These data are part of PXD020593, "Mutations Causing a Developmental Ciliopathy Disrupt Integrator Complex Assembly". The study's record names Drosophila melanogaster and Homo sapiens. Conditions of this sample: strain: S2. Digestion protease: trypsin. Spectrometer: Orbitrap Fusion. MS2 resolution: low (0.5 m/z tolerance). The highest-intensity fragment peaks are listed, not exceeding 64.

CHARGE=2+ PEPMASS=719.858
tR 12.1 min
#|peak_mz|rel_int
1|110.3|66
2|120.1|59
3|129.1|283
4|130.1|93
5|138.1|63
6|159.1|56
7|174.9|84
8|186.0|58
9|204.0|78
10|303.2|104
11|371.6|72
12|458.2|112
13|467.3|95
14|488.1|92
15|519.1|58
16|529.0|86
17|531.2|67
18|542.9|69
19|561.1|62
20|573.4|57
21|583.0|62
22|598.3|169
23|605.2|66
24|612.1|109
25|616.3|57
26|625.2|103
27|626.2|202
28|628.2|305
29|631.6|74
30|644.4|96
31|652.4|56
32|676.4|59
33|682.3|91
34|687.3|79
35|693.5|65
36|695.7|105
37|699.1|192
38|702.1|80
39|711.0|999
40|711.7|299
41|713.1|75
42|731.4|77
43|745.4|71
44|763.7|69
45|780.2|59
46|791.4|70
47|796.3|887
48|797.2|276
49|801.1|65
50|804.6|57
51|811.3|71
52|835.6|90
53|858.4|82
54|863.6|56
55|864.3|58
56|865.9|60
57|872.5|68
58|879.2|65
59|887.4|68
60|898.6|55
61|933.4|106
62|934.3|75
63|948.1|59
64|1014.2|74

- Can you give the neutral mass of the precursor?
  1437.701 Da. Working: subtract the proton mass 1.00728 from the m/z, then multiply by 2.

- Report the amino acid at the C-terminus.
  Arginine, i.e. R.

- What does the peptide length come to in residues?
  12 residues.

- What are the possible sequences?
  QTFEHPAPVEQR [99%]

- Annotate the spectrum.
  y1 (174.9); y2 (303.2); y4 (531.2); y5 (628.2); y6 (699.1); y7 (796.3); y8 (933.4); y8^2+ (467.3); y10^2+ (605.2); b7 (811.3); y6-17 (682.3); y8-18^2+ (458.2); b4-18 (488.1); b5-18 (625.2); b5-17 (626.2); p-18^2+ (711.0); imm(F) (120.1); y7 isotope (797.2); y8 isotope (934.3)

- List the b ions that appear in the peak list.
  b7.

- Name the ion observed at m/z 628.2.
  The ion at m/z 628.2 is y5, corresponding to the last 5 residues (PVEQR), charge 1+.